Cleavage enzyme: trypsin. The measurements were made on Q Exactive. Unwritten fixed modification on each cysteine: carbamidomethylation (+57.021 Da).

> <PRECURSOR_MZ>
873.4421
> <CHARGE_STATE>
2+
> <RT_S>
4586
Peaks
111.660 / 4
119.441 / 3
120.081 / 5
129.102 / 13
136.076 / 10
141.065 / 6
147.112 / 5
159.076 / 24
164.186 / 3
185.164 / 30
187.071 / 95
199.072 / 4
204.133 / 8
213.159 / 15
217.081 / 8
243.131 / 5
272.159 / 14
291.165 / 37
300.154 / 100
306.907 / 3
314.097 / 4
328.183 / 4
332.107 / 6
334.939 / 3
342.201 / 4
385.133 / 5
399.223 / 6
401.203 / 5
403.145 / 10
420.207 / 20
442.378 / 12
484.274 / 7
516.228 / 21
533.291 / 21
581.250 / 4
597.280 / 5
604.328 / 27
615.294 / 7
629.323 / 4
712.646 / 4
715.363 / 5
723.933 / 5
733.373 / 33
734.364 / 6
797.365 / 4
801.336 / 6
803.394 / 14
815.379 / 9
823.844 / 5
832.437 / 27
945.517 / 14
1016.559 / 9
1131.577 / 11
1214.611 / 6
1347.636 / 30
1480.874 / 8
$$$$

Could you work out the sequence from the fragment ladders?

The 2+ precursor ion, m/z 873.4421, has neutral mass 1744.870 Da.

Stepping through the y ions from the C-terminus, beginning from water plus a proton (19.018):
y1 147.112: +128.094 = K
y2 204.133: +57.021 = G
y3 291.165: +87.032 = S
y4 420.207: +129.042 = E
y5 533.291: +113.084 = L/I
y6 604.328: +71.037 = A
y7 733.373: +129.045 = E
y8 832.437: +99.064 = V
y9 945.517: +113.080 = L/I
y10 1016.559: +71.042 = A
y11 1131.577: +115.018 = D
Taking the last y ion from MH+ leaves 614.30 = residues left unassigned

b series (read from the N-terminus; start 1.007, a proton):
b(n) 187.071: +186.064 = a gap, perhaps W, or A + D, or E + G
b(n) 300.154: +113.083 = L/I
b(n) 399.223: +99.069 = V
b(n) 615.294: +216.071 = a gap, perhaps D + T, or E + S

Combined: (186.064 Da)LV(216.071 Da)DALVEALESGK. These steps give only the mass of each gap. Each L may be isoleucine.

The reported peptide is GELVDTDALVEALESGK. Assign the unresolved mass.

- GE: calculated 186.064, observed 186.064
- DT: calculated 216.075, observed 216.071
Peptide mass: 1744.873 Da (calculated).

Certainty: 0.99
Identified fragments:
147.112: y1
204.133: y2
291.165: y3
420.207: y4
533.291: y5
604.328: y6
733.373: y7
832.437: y8
945.517: y9
1016.559: y10
1131.577: y11
187.071: b2
300.154: b3
399.223: b4
615.294: b6
129.102: y1-H2O
715.363: y7-H2O
1214.611: y12-H2O
597.280: b6-H2O
159.076: a2
272.159: a3
185.164: LV-CO internal
199.072: DT-H2O internal
213.159: LV internal
217.081: DT internal
243.131: EL internal
314.097: DTD-H2O internal
328.183: LVD internal
332.107: DTD internal
342.201: ELV internal
401.203: TDAL internal
403.145: DTDA internal